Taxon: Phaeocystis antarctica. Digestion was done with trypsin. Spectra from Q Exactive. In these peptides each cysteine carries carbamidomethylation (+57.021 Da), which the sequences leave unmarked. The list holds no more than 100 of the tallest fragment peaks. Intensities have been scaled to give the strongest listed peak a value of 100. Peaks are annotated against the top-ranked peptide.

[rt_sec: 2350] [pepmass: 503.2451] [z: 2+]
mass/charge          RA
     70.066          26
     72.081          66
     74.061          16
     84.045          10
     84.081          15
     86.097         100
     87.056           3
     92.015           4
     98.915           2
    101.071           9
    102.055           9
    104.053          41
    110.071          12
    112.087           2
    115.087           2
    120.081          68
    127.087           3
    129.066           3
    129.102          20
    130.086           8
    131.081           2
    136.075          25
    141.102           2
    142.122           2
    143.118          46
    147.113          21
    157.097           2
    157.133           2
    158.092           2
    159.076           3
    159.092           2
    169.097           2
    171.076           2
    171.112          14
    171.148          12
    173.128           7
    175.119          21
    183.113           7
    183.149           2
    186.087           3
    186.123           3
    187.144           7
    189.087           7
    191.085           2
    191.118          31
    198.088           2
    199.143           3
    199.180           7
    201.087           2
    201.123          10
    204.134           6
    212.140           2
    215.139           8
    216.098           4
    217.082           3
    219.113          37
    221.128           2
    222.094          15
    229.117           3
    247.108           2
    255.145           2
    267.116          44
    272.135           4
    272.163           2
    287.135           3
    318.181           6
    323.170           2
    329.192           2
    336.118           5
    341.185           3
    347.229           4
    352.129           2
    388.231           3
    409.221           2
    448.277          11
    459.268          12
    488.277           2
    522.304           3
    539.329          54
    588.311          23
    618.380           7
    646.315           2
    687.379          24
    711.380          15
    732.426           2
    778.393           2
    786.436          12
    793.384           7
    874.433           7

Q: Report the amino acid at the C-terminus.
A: It is arginine (R).

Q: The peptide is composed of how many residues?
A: Peptide length = 9 residues.

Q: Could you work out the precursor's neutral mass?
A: 1004.476 Da, where the mass equals 2 times (m/z − 1.00728).

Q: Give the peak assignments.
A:
70.066 P immonium
86.097 L/I immonium
104.053 M immonium
112.087 R-NH3 immonium
136.075 Y immonium
158.092 y1-NH3
175.119 y1
255.145 y2-NH3
267.116 a2
329.192 y3
336.118 internal-YGD
352.129 b3
522.304 y5-NH3
539.329 y5
711.380 y7
874.433 y8

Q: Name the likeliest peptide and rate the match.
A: MYGDPLGPR, 98%